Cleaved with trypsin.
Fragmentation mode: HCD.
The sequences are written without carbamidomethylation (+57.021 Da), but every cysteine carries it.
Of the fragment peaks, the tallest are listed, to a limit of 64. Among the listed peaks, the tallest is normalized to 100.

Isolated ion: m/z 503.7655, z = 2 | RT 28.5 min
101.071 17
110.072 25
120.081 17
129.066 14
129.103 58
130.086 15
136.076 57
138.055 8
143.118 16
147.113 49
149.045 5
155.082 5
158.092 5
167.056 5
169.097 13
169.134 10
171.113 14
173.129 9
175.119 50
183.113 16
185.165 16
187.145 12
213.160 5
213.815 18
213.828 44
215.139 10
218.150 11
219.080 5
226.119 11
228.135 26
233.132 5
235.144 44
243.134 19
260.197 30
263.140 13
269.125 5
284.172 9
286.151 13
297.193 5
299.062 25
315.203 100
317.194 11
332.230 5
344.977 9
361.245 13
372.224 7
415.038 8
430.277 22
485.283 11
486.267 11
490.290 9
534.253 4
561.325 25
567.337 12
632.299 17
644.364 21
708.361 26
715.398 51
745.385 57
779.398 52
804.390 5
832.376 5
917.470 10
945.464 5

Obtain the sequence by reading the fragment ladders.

The precursor appears at m/z 503.7655 with charge 2+; its neutral mass is 1005.516 Da.

y ladder, read from the C-terminal end, beginning with water plus a proton (19.018):
y1 147.113: +128.095 = K
y2 260.197: +113.084 = L/I
y3 361.245: +101.048 = T
y4 490.290: +129.045 = E
y5 561.325: +71.035 = A
y6 708.361: +147.036 = M(+15.99)
y7 779.398: +71.037 = A
Between the last y ion and the whole peptide (MH+): 227.13 = a mass that would fit A + R, or L/I + N, or Q + V

Series: b; read from: N-terminus; start: a proton (1.007):
b 129.066: +128.059 = a mass that would fit Q, or A + G
b 228.135: +99.069 = V

Combined: <gap 128.059>VAM[+15.9949]AETLK. These steps give only the mass of each gap. Read L as L or I.

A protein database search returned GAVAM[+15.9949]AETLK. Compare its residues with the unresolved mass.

128.059 = GA (calculated 128.059)
The peptide's calculated mass is 1005.516 Da.

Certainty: confident
Peak assignments: y1-18 (129.10) | y7 (779.40) | y7-64 (715.40) | y1 (147.11) | y2 (260.20) | b3 (228.14) | y6 (708.36) | y5 (561.33) | y6-64 (644.36) | a2 (101.07) | y1-17 (130.09) | b2 (129.07) | y3 (361.25) | y4 (490.29)